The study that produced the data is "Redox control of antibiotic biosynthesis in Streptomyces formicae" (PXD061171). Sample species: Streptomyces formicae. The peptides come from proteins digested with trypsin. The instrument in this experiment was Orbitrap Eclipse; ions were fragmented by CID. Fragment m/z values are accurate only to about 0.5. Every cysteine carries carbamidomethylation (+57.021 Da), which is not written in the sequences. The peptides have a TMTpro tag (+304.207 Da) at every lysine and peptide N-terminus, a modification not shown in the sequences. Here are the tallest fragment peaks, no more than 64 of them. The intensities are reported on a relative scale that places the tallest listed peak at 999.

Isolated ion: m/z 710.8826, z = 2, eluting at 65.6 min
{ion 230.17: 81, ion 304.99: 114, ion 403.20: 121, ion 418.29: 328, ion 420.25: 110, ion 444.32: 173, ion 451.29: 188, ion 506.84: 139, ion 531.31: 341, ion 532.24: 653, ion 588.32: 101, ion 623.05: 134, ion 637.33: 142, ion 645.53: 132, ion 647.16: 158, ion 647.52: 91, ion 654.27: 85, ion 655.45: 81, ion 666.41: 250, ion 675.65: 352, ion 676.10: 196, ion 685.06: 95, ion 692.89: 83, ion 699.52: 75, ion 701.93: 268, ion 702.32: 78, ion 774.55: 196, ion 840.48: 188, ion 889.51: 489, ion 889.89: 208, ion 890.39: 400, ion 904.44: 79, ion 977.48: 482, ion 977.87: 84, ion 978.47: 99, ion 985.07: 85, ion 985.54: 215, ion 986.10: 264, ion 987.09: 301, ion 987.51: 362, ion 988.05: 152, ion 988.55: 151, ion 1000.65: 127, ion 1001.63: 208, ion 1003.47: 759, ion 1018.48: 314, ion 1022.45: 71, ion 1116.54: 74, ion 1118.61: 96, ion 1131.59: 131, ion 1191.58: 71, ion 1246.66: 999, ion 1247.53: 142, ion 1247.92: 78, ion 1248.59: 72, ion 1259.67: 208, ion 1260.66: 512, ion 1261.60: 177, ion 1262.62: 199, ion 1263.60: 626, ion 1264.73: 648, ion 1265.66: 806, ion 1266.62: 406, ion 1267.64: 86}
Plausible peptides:
- LLGGEDELDR - 0.99
PTMs: only the fixed ones | Molecular formula: C54[13C]7H102N14[15N]2O22 | Share of listed intensity explained: 37% | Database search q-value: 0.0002 | Species: Streptomyces formicae
Identified fragments:
403.20 y3
418.29 b1
531.31 b2
532.24 y4
588.32 b3
645.53 b4
647.16 y5
701.93 precursor-H2O^2
774.55 b5
889.51 b6
890.39 y8
1003.47 y9
1018.48 b7
1131.59 b8
1246.66 b9
1247.53 b9+i